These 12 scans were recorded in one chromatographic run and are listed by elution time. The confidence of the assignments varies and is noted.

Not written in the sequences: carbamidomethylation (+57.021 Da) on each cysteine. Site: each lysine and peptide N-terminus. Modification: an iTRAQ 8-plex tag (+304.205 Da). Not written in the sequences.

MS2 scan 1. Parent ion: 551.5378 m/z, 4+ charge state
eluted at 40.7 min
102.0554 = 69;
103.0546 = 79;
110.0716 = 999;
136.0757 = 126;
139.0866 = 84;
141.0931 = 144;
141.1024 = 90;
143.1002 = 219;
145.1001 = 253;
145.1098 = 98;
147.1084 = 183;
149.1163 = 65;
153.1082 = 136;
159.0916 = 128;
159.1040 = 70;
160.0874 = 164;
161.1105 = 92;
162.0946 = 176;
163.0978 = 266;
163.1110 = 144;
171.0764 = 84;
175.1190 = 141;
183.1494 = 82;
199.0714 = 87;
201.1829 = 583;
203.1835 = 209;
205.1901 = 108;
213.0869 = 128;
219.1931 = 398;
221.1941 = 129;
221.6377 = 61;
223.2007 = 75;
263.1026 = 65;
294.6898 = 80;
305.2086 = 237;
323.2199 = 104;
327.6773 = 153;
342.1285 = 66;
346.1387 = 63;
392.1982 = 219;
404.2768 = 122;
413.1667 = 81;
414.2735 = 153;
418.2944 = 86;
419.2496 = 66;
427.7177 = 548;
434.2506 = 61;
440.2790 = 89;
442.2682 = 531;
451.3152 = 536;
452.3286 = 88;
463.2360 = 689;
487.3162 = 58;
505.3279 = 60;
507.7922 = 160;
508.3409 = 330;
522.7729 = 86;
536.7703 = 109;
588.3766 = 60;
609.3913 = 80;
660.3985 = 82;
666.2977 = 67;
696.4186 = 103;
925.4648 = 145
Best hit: HPDEAAFFDTASTGK selected as M+1 [confident]
Organism: Homo sapiens
Neutral mass: 2202.122 Da (M+1 peak)
Fragment matches: 102.06 imm. E, 110.07 imm. H, 213.09 int. PD, 221.64 b1++, 263.10 int. FD, 327.68 b3++, 342.13 int. PDE, 392.20 b4++, 413.17 int. PDEA, 414.27 a1+, 427.72 b5++, 442.27 b1+, 451.32 y1+, 463.24 b6++, 508.34 y2+, 536.77 b7++, 609.39 y3+, 696.42 y4+, 925.46 b6+

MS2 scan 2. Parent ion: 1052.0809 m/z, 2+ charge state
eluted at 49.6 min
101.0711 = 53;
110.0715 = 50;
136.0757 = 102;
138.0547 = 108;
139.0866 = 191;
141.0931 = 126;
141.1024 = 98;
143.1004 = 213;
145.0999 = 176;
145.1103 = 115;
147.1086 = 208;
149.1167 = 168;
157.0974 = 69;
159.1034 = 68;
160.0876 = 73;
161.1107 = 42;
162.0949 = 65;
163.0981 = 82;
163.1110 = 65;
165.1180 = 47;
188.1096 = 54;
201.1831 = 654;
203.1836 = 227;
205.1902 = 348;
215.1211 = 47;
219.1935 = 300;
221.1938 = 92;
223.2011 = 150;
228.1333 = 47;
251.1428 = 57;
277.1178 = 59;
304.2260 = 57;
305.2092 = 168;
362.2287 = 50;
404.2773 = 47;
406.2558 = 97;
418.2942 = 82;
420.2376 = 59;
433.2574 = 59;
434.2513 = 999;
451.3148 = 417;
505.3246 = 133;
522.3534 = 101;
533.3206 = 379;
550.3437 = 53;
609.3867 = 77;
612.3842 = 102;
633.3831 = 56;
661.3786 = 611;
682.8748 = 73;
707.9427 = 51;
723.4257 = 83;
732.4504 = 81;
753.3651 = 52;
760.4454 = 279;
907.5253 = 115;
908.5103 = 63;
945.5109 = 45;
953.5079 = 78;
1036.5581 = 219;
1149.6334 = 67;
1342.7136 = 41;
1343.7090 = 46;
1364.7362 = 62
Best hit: EVQVFEITENSAK selected as M+1 [confident]
Organism: Homo sapiens
Neutral mass: 2102.147 Da (M+1 peak)
Fragment matches: 101.07 imm. Q, 228.13 int. VQ, 277.12 int. FE, 305.21 cleaved tag, 406.26 a1+, 434.25 b1+, 451.31 y1+, 505.32 a2+, 522.35 y2+, 533.32 b2+, 609.39 y3+, 633.38 a3+, 661.38 b3+, 723.43 y4+, 732.45 a4+, 760.45 b4+, 907.53 b5+, 953.51 y6+, 1036.56 b6+, 1149.63 b7+, 1342.71 y9+, 1343.71 y9+ isotope

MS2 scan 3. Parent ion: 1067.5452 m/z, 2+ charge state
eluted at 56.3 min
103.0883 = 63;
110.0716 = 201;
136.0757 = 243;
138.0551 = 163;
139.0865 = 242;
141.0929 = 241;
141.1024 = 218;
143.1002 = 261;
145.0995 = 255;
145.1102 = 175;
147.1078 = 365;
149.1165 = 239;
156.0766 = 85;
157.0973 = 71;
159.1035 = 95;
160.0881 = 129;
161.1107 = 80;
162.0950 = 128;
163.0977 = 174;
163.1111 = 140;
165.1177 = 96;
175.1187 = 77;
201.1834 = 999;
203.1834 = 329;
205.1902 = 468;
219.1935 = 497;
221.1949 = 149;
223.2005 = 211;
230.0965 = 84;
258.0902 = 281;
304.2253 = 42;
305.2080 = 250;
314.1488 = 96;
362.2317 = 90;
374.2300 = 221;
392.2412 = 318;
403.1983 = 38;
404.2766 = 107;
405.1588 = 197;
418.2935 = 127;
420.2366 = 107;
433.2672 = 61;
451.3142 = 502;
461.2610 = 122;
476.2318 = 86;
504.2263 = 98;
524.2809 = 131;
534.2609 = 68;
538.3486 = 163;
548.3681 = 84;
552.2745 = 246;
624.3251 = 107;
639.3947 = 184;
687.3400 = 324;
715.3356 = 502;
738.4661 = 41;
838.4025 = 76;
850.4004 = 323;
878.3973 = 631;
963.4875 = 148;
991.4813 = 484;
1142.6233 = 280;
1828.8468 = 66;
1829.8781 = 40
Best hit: SCYYLPCFVTSK selected as M+1 [confident]
Organism: Homo sapiens
Neutral mass: 2133.076 Da (M+1 peak)
Fragment matches: 136.08 imm. Y, 392.24 b1+, 405.16 int. PCF, 451.31 y1+, 504.23 int. PCFV, 524.28 a2+, 534.26 b2-H2O+, 538.35 y2+, 552.27 b2+, 639.39 y3+, 687.34 a3+, 715.34 b3+, 738.47 y4+, 850.40 a4+, 878.40 b4+, 963.49 a5+, 991.48 b5+, 1142.62 y7+

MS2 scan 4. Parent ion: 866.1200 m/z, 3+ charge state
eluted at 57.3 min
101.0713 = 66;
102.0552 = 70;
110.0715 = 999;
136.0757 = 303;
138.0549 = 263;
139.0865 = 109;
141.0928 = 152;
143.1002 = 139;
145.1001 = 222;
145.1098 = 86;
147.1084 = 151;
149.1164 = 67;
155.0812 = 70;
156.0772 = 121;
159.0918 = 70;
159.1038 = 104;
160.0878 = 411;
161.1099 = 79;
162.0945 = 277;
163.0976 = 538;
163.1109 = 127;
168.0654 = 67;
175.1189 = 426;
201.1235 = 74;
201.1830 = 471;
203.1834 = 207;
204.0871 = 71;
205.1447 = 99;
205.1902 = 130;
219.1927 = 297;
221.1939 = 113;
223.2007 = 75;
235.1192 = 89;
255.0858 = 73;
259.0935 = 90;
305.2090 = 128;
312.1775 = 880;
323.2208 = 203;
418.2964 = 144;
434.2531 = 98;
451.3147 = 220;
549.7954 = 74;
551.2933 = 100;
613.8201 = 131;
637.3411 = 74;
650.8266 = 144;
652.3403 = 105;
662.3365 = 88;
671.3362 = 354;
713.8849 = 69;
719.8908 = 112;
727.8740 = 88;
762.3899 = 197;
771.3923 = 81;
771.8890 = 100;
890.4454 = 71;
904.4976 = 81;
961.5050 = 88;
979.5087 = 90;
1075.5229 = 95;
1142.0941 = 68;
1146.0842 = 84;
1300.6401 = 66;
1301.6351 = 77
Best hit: EGAIHREELVYELNPLDHR selected as M+2 [possible]
Neutral mass: 2595.338 Da (M+2 peak)
Fragment matches: 102.06 imm. E, 110.07 imm. H, 136.08 imm. Y, 175.12 y1+, 305.21 cleaved tag, 312.18 y2+, 434.25 b1+, 613.82 b8++, 637.34 y5+, 719.89 b10++, 979.51 b14++, 1142.09 b17++

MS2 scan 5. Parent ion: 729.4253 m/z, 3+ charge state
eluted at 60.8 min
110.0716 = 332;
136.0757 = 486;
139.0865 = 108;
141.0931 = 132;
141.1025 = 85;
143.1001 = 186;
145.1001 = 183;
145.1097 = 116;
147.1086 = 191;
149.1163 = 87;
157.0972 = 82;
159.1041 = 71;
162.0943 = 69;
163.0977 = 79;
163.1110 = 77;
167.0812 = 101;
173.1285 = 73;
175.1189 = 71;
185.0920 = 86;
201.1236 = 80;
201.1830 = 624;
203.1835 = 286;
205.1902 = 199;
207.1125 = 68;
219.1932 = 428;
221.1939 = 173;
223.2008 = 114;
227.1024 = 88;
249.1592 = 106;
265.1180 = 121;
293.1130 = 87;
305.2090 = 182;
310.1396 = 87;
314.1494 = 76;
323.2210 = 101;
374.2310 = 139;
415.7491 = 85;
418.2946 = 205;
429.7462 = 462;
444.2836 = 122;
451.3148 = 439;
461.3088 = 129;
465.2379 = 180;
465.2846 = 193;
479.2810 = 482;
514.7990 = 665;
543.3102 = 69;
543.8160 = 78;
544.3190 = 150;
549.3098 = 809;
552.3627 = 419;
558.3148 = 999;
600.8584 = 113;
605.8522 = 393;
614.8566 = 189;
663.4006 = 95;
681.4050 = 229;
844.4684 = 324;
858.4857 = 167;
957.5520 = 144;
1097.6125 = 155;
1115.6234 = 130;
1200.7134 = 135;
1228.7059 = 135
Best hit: RPWNVASLIYETK selected as M+1 [confident]
Organism: Homo sapiens
Neutral mass: 2185.254 Da (M+1 peak)
Fragment matches: 136.08 imm. Y, 173.13 int. SL-CO, 201.12 int. SL, 265.12 int. YE-CO, 293.11 int. YE, 305.21 cleaved tag, 429.75 b4++, 451.31 y1+, 461.31 b1+, 479.28 b5++, 514.80 b6++, 549.31 b7-H2O++, 552.36 y2+, 558.31 b7++, 605.85 b8-H2O++, 614.86 b8++, 663.40 y3-H2O+, 681.41 y3+, 844.47 y4+, 858.49 b4+, 957.55 b5+, 1097.61 b7-H2O+, 1115.62 b7+, 1200.71 a8+, 1228.71 b8+

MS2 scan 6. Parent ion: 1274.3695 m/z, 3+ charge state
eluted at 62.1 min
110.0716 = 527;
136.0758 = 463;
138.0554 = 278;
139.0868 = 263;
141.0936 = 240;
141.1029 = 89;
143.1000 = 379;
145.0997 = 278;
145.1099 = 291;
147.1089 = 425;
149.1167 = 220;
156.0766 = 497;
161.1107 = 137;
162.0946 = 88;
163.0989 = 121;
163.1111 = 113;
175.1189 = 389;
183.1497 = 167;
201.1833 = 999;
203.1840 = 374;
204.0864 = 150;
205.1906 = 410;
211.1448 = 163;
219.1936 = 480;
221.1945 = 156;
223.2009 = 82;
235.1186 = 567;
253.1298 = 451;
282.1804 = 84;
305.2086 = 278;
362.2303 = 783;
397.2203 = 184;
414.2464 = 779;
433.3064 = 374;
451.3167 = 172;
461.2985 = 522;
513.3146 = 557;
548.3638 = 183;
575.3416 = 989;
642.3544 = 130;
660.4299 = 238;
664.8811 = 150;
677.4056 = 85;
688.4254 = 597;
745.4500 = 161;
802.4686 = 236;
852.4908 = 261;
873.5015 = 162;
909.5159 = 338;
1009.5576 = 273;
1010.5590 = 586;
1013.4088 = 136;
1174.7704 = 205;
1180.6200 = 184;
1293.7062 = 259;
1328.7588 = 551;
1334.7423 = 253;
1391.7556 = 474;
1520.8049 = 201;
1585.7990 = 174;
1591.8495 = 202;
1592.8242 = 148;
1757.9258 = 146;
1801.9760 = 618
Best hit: GVNIGGAGSYIYEKPLAEGPQVTGPIEVPAAR selected as M+2 [confident]
Organism: Homo sapiens
Neutral mass: 3820.087 Da (M+2 peak)
Fragment matches: 136.08 imm. Y, 175.12 y1+, 183.15 int. PL-CO, 211.14 int. PL, 282.18 int. PLA, 362.23 b1+, 397.22 y4-NH3+, 414.25 y4+, 433.31 a2+, 461.30 b2+, 513.31 y5+, 575.34 b3+, 642.35 y6+, 660.43 a4+, 688.43 b4+, 745.45 b5+, 802.47 b6+, 852.49 y8+, 873.50 b7+, 909.52 y9+, 1009.56 b14++, 1010.56 y10+, 1180.62 b10+, 1293.71 b11+, 1334.74 y13+, 1391.76 y14+, 1520.80 y15+, 1585.80 b13+, 1591.85 y16+, 1801.98 y18+

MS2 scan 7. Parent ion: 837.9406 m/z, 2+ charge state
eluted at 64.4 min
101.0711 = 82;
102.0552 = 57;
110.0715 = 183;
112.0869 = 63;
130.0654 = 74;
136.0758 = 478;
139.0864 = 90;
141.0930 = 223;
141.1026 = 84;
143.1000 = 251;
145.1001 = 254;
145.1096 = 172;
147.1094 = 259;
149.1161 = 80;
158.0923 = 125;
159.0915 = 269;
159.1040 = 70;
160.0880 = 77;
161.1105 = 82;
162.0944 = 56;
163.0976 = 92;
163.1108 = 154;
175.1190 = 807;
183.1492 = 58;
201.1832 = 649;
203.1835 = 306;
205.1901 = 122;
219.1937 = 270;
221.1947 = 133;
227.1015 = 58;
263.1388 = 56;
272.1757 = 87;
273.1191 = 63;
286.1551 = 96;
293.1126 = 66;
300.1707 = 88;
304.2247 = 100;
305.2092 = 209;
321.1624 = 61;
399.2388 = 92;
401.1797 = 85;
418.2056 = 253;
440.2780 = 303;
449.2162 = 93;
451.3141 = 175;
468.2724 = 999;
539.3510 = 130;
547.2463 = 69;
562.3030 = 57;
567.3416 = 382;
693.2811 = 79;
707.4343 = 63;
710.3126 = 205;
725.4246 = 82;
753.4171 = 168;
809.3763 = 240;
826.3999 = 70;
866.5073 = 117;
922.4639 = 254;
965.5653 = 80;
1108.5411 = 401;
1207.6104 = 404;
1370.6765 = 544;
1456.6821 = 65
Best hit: YVWLVYEQDR [confident]
Organism: Homo sapiens
Neutral mass: 1673.867 Da
Fragment matches: 101.07 imm. Q, 102.06 imm. E, 112.09 imm. R-NH3, 136.08 imm. Y, 158.09 y1-NH3+, 159.09 imm. W, 175.12 y1+, 263.14 int. VY, 272.18 int. WL-CO, 273.12 y2-NH3+, 286.16 int. VW, 293.11 int. YE, 300.17 int. WL, 399.24 int. VWL, 401.18 y3-NH3+, 418.21 y3+, 440.28 a1+, 468.27 b1+, 539.35 a2+, 547.25 y4+, 562.30 int. WLVY, 567.34 b2+, 693.28 y5-NH3+, 710.31 y5+, 725.42 a3+, 753.42 b3+, 809.38 y6+, 866.51 b4+, 922.46 y7+, 965.57 b5+, 1108.54 y8+, 1207.61 y9+

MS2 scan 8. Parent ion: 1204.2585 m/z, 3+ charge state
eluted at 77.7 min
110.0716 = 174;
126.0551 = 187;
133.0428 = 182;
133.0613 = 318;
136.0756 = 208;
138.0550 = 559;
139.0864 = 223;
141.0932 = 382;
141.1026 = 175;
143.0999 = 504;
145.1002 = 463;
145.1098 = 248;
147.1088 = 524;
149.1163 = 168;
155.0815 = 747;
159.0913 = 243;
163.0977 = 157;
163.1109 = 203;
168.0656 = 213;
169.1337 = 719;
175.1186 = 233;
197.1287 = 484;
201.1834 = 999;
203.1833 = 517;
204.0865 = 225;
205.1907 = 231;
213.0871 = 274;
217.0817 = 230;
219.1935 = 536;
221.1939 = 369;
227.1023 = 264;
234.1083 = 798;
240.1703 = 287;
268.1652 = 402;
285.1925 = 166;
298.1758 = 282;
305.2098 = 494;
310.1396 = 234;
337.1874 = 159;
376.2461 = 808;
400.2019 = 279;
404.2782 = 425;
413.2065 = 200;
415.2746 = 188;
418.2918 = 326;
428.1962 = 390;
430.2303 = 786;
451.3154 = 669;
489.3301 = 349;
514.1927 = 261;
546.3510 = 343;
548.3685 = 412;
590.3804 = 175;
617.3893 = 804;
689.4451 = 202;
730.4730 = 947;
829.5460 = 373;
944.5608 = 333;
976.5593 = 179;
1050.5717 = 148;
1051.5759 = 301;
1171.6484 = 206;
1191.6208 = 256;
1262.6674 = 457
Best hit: ALGALVDSCAPGLCPDWDSWDASKPVTN [probable]
Organism: Homo sapiens
Neutral mass: 3609.754 Da
Fragment matches: 133.04 imm. C(cam), 133.06 y1+, 159.09 imm. W, 217.08 y2-NH3+, 234.11 y2+, 268.17 int. PGL, 298.18 int. PVT, 305.21 cleaved tag, 376.25 b1+, 413.21 y4-NH3+, 428.20 int. PGLC, 430.23 y4+, 489.33 b2+, 514.19 int. PDWD, 546.35 b3+, 617.39 b4+, 730.47 b5+, 829.55 b6+, 944.56 b7+, 1191.62 b9+, 1262.67 b10+

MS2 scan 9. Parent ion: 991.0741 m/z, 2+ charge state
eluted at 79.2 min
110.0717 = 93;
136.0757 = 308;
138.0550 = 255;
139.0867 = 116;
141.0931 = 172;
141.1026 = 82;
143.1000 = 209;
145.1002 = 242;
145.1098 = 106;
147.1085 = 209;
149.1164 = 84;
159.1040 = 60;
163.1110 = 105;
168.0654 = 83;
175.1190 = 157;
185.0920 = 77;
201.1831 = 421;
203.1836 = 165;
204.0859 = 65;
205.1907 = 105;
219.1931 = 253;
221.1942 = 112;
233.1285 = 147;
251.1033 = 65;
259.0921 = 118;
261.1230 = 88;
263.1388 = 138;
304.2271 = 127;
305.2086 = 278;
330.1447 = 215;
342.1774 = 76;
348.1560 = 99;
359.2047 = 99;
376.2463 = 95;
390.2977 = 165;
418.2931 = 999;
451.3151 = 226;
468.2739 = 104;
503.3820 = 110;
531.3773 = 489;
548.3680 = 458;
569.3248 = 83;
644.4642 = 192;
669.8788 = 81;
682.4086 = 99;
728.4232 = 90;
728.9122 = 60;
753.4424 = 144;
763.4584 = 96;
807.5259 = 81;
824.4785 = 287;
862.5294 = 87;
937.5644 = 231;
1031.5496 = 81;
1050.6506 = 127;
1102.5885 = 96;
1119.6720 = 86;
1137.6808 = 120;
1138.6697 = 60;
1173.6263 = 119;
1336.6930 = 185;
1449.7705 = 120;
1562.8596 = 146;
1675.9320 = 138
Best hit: LLIYAASTLQSGVPSR selected as M+1 [confident]
Neutral mass: 1980.134 Da (M+1 peak)
Fragment matches: 136.08 imm. Y, 175.12 y1+, 342.18 y3-NH3+, 359.20 y3+, 390.30 a1+, 418.29 b1+, 503.38 a2+, 531.38 b2+, 644.46 b3+, 807.53 b4+, 1031.55 y10+, 1102.59 y11+, 1119.67 b8-H2O+, 1137.68 b8+, 1173.63 y12+, 1336.69 y13+, 1449.77 y14+, 1562.86 y15+

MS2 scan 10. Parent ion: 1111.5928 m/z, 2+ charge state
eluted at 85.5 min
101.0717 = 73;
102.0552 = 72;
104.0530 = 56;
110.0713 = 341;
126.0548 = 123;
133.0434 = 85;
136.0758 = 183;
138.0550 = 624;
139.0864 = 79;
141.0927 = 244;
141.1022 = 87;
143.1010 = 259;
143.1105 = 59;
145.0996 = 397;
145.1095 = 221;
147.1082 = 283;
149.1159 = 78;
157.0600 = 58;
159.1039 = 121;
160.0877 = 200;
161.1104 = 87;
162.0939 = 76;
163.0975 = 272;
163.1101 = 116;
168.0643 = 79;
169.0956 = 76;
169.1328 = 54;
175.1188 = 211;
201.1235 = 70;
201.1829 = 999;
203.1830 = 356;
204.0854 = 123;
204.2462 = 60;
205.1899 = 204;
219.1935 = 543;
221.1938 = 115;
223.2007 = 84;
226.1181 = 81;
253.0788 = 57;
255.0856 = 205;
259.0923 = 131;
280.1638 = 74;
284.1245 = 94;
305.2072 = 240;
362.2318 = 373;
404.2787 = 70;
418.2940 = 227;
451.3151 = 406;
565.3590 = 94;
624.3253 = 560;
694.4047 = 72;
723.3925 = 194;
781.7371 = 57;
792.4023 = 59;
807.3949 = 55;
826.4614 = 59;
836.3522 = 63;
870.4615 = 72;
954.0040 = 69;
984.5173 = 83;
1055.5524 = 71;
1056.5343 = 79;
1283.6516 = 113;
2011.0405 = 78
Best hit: GFDVFNALDLMENK selected as M+1 [confident]
Neutral mass: 2221.171 Da (M+1 peak)
Fragment matches: 102.06 imm. E, 104.05 imm. M, 362.23 b1+, 451.32 y1+, 565.36 y2+, 624.33 b3+, 694.40 y3+, 723.39 b4+, 870.46 b5+, 1055.55 b7+, 1283.65 b9+

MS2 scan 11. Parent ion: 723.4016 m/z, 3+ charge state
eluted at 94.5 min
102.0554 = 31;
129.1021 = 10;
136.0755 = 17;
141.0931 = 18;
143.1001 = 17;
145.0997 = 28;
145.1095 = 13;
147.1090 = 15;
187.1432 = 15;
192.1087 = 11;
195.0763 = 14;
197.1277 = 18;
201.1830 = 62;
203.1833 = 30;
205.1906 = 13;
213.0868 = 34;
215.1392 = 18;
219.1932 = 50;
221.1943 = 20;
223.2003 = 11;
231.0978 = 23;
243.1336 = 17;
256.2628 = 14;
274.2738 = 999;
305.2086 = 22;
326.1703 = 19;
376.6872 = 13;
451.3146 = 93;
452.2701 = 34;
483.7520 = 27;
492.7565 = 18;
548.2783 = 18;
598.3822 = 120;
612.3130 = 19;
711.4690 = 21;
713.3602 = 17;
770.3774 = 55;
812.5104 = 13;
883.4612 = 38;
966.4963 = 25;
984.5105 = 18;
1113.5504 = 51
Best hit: FCTGLTQ[Deamidated]IETLFK selected as M+1 [probable]
Organism: Homo sapiens
Neutral mass: 2167.183 Da (M+1 peak)
Fragment matches: 102.06 imm. E, 305.21 cleaved tag, 451.31 y1+, 598.38 y2+, 612.31 b2+, 711.47 y3+, 713.36 b3+, 770.38 b4+, 812.51 y4+, 883.46 b5+, 966.50 b6-H2O+, 984.51 b6+, 1113.55 b7+

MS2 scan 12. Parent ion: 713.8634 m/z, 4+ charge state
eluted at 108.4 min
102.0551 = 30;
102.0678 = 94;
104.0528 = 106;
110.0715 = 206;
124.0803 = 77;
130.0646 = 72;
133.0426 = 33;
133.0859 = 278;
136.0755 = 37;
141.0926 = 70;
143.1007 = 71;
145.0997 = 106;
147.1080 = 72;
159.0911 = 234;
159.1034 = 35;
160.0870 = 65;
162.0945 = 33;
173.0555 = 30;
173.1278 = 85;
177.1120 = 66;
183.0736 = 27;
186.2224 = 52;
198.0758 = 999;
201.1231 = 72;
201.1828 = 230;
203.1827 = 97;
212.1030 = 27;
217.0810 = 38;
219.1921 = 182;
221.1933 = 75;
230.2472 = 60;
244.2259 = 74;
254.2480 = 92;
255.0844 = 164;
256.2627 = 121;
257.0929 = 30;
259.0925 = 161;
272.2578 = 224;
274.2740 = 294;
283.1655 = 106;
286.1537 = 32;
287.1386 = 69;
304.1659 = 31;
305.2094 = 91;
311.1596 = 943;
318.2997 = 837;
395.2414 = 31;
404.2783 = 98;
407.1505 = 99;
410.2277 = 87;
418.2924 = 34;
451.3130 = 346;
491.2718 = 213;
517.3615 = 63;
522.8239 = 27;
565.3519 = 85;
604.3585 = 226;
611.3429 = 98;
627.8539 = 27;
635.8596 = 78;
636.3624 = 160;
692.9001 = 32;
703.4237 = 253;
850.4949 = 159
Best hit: ADLVFMVDGSWSIGDENFNK [probable]
Organism: Homo sapiens
Neutral mass: 2851.424 Da
Fragment matches: 102.06 imm. E, 104.05 imm. M, 159.09 imm. W, 305.21 cleaved tag, 451.31 y1+, 491.27 b2+, 565.35 y2+, 604.36 b3+, 703.42 b4+, 850.49 b5+

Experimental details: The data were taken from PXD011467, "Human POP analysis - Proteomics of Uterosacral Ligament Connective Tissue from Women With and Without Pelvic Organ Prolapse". The sample was sourced from Homo sapiens. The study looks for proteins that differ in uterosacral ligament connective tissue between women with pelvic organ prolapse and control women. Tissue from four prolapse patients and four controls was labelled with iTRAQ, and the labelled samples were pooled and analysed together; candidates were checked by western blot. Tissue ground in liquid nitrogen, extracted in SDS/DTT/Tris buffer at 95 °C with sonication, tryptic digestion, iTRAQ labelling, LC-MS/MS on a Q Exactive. Sample details: material: uterosacral ligament connective tissue. The proteins were cleaved with trypsin. Acquisition was done on Q Exactive.